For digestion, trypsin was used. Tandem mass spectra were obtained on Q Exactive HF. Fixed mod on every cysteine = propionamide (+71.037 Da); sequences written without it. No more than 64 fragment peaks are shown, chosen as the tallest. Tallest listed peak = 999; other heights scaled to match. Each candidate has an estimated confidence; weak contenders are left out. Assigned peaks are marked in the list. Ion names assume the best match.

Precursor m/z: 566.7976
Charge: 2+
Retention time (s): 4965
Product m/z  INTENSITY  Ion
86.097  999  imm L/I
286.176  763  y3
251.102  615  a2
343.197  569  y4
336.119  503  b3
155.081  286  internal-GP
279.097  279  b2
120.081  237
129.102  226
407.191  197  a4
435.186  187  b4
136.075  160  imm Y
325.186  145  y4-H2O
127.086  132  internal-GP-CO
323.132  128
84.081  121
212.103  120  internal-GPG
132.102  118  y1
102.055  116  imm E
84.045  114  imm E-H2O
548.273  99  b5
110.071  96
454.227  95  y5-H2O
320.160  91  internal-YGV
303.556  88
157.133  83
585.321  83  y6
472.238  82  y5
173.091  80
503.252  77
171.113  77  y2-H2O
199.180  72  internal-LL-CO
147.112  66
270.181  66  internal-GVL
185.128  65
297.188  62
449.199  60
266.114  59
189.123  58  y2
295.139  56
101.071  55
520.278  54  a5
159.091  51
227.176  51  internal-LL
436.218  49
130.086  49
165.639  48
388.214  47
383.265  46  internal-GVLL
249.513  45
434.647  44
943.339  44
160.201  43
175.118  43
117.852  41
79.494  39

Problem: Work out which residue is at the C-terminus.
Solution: Leucine or isoleucine, L/I.

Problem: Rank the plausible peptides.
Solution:
  DYGVLLEGPGL (confidence 99%)

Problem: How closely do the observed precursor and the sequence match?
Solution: The calculated m/z equals 566.7979; accordingly, the error equals -0.5 ppm.